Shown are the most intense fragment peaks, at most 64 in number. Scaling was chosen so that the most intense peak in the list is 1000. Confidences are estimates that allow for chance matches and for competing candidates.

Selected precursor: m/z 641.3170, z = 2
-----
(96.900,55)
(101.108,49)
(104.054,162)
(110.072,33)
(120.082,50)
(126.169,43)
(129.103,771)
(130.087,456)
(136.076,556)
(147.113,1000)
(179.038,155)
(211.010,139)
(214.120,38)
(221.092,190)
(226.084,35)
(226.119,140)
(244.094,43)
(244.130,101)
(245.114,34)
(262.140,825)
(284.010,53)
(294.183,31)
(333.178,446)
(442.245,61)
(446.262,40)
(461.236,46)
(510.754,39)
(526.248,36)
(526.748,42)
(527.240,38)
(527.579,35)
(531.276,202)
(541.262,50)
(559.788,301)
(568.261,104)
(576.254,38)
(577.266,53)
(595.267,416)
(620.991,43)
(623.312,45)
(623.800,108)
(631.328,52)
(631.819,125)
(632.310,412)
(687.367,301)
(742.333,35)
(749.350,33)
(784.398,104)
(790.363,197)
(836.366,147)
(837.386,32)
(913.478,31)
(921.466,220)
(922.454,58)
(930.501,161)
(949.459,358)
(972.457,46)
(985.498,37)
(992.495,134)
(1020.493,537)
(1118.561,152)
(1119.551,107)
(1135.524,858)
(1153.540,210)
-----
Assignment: YGMSRPGSIADK
Est. probability: 99%
Other contenders: n/a
Modifications: none; Calculated mass: 1280.6183 Da; Precursor error: +0.9 ppm; Backbone bonds with an ion: 9 of 11; Protein: Large ribosomal subunit protein uL24m (Mrpl24, Q9CQ06); Taxon: Mus musculus; Residues the ladder does not order: S4-R5, P6-G7
Fragment matches: 101.108 is immonium K; 104.054 is immonium M; 129.103 is y1-H2O; 130.087 is y1-NH3; 136.076 is immonium Y; 147.113 is y1; 221.092 is b2; 244.130 is y2-H2O; 245.114 is y2-NH3; 262.140 is y2; 333.178 is y3; 446.262 is y4; 510.754 is b10++; 531.276 is y10++; 541.262 is int. PGSIAD; 559.788 is y11++; 568.261 is b11++; 595.267 is b5; 632.310 is parent-H2O++; 687.367 is y7; 749.350 is b7; 836.366 is b8; 913.478 is y9-NH3; 921.466 is a9; 930.501 is y9; 949.459 is b9; 992.495 is a10; 1020.493 is b10; 1118.561 is y11; 1135.524 is b11

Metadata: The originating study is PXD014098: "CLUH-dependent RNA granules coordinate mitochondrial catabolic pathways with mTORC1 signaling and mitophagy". Sample from Mus musculus. Experimental condition: material: primary hepatocytes; genotype: liver-specific Cluh knockout. The sample was digested using trypsin. MS instrument: Q Exactive | fragmentation: HCD.